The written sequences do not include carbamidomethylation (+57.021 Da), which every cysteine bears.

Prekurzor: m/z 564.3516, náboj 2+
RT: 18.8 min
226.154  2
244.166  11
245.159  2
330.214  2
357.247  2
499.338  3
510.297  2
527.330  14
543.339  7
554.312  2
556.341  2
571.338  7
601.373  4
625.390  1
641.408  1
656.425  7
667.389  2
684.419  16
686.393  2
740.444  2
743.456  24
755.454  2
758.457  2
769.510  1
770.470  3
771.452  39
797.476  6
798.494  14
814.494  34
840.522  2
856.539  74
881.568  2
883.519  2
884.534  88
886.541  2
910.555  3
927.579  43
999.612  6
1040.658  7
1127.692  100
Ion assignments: y2 +PK at 244.166 | y3 +L at 357.247 | y5 +PF at 601.373 | y7 +GR at 814.494 | y8 +L at 927.579 | y9 +L at 1040.658 | b5 at 527.330 | b7 +PF at 771.452 | b8 +L at 884.534 | y2-H2O at 226.154 | y6-NH3 at 740.444 | y8-NH3 at 910.555 | a5 at 499.338 | a7 at 743.456 | a8 at 856.539 | p at 1127.692
Shortlist:
* SLLGRPFLPK, probability 0.99
Elemental formula: C54H90N14O12 | Monoisotopic mass: 1126.6863 Da | Error: +2.1 ppm | Cleavages seen: 6 of 9 | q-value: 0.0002 | Protein's organism: Mus musculus | Order not shown by the fragments: G4-R5, P6-F7, P9-K10

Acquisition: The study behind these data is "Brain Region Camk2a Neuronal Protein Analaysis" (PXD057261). This one is from Mus musculus. Enzymatic digestion was performed using trypsin. Acquisition instrument: timsTOF Pro.